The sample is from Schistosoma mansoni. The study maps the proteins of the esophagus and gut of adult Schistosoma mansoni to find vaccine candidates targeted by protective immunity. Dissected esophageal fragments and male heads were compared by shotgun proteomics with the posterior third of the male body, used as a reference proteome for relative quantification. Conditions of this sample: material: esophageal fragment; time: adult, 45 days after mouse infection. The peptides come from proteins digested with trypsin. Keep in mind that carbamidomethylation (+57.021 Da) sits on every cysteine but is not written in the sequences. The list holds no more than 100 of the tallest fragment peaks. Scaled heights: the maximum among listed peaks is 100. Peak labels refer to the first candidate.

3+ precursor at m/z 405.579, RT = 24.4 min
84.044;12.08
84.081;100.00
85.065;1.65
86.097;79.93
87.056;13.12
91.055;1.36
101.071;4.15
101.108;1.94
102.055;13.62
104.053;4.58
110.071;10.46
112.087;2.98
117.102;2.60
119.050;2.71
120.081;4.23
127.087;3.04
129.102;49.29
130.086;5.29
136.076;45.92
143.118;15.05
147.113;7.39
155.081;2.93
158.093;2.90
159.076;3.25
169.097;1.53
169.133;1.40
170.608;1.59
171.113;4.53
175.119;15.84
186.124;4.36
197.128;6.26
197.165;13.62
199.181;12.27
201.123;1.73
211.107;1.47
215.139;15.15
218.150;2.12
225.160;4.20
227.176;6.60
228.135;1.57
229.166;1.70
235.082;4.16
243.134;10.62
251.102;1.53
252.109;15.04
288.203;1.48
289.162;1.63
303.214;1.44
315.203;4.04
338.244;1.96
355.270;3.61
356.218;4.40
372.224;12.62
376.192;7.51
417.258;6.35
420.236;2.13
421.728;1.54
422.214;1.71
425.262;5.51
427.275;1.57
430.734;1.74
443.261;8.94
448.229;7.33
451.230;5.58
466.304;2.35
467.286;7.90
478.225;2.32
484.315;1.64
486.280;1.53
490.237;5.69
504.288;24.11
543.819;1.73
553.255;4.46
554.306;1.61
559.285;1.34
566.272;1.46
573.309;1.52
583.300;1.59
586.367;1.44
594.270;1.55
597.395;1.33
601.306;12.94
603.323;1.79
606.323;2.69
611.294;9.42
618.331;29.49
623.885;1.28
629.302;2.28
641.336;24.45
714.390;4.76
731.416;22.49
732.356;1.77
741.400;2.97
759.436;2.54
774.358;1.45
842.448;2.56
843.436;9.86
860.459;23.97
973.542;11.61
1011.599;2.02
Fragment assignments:
  147.113 y1 +K
  303.214 y2 +R
  417.258 y3 +N
  504.288 y4 +S
  618.331 y5 +N
  731.416 y6 +L
  860.459 y7 +E
  430.734 y7 2+
  973.542 y8 +L
  543.819 y9 2+ +I
  355.270 b3 +KIL
  484.315 b4 +E
  597.395 b5 +L
  129.102 y1-H2O
  130.086 y1-NH3
  486.280 y4-H2O
  601.306 y5-NH3
  714.390 y6-NH3
  842.448 y7-H2O
  843.436 y7-NH3
  421.728 y7-H2O 2+
  225.160 b2-NH3
  338.244 b3-NH3
  169.133 b3-H2O 2+
  466.304 b4-H2O
  467.286 b4-NH3
  101.108 a1
  356.218 int ILE
  84.044 immonium E-H2O
  84.081 immonium K-NH3
  86.097 immonium L/I
  87.056 immonium N
  102.055 immonium E
  112.087 immonium R-NH3
Likeliest peptide: KILELNSNRK (99%)
Mods: none | Intensity explained: 57% | Bond coverage: 9 of 9 | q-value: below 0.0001 | Protein's organism: Schistosoma mansoni | Order not shown by the fragments: none
Apparently also in the isolation window: NHPVYYAGPAK, 3+, precursor 406.21. Ions: y2 218.150, b2 252.109, y3 315.203, y4 372.224, y5 443.261, b4 448.229, y6 606.323, b5 611.294, b6 774.358